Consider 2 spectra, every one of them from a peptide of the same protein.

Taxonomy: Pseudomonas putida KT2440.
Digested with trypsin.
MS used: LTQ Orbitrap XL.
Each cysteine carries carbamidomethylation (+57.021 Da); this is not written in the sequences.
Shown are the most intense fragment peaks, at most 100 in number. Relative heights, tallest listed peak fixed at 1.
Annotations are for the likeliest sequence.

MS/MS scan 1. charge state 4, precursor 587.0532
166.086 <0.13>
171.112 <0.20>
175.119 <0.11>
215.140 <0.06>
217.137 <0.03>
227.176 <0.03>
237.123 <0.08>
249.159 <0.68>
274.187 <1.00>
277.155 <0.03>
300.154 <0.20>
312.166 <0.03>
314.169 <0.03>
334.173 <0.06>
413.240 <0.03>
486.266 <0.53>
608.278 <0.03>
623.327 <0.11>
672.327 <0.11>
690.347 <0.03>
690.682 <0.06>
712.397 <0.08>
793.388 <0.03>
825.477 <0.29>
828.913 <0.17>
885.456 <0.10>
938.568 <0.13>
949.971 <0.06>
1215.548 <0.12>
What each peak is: y1+ +R (175.119); y2+ +V (274.187); y4+ +PD (486.266); y5+ +H (623.327); y5++ (312.166); y10+ (1215.548); y10++ (608.278); y11++ +K (672.327); y13++ +EL (793.388); y14++ +A (828.913); y15++ +I (885.456); y16++ +E (949.971); y18+++ +GI (690.347); b2+ +LY (277.155); b3+ +G (334.173); a2+ (249.159); GI internal (171.112); GIE internal (300.154); EIA internal (314.169); GIEI internal (413.240); y18+++ isotope (690.682)
Leading candidate: LYGIEIAELKGFDSWHPDVR
Confidence: 0.99
Alternatives: nothing close

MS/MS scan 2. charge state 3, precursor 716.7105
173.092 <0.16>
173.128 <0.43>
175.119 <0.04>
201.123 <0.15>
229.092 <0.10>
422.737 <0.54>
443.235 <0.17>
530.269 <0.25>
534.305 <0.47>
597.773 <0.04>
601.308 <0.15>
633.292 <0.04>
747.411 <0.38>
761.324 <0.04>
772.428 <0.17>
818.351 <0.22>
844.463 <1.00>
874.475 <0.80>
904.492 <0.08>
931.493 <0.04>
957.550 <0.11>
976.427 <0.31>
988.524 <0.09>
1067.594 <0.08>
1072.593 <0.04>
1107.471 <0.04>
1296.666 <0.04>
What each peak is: y1+ +R (175.119); y6+ (747.411); y7+ +P (844.463); y7++ (422.737); y8+ +L (957.550); y9+ +D (1072.593); y11+ +SH (1296.666); y15++ (874.475); y16++ +N (931.493); y17++ +N (988.524); b2+ +TA (173.092); b10-NH3++ (530.269); NN internal (229.092)
Leading candidate: TANNPLLQSHDLPPFSQIR
Confidence: 0.99
Alternatives: nothing close

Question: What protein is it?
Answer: oligopeptidase A (prlC, Q88RN3).

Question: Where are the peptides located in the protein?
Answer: TANNPLLQSHDLPPFSQIR (2-20), LYGIEIAELKGFDSWHPDVR (375-394).

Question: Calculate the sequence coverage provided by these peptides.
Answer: 39 of 683 residues covered (6%).